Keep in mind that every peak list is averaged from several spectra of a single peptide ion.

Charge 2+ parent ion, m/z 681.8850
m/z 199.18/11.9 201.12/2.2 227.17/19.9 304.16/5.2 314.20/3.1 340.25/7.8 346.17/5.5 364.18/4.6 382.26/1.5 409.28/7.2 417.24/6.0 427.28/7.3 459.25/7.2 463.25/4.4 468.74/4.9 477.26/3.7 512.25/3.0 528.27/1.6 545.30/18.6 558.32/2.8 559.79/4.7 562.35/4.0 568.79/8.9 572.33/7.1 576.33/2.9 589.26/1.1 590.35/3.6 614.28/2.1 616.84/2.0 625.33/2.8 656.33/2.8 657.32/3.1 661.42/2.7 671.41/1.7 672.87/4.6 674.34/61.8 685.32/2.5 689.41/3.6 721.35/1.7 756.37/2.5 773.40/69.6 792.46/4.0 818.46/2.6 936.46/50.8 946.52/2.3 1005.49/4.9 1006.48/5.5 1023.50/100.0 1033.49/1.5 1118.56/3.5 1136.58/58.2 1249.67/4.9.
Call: LLLSYVEQLER
Match probability: 0.99
Could also be: none close
Modifications: none
Calculated monoisotopic mass: 1361.7555 Da
Explained intensity: 95%
Backbone bonds with an ion: 9 of 10
Residues whose order the peaks leave open: E10-R11
Peak annotations: y2 = 304.16, y3 = 417.24, y4 = 545.30, y5 = 674.34, y6 = 773.40, y7 = 936.46, y7++ = 468.74, y8 = 1023.50, y8++ = 512.25, y9 = 1136.58, y9++ = 568.79, y10 = 1249.67, y10++ = 625.33, b2 = 227.17, b3 = 340.25, b4 = 427.28, b5 = 590.35, b6 = 689.41, b7 = 818.46, b8 = 946.52, y4-NH3 = 528.27, y5-H2O = 656.33, y5-NH3 = 657.32, y6-NH3 = 756.37, y8-H2O = 1005.49, y8-NH3 = 1006.48, y9-H2O = 1118.56, y9-H2O++ = 559.79, b4-H2O = 409.28, b5-H2O = 572.33, b6-H2O = 671.41, a2 = 199.18, a5 = 562.35, a6 = 661.42, precursor-H2O++ = 672.87, int LS = 201.12, int LLS = 314.20, int LSY-H2O = 346.17, int LSY = 364.18, int LSYV = 463.25, int LLSY = 477.26

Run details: Sample organism: Zea mays. Fragmentation mode: CID.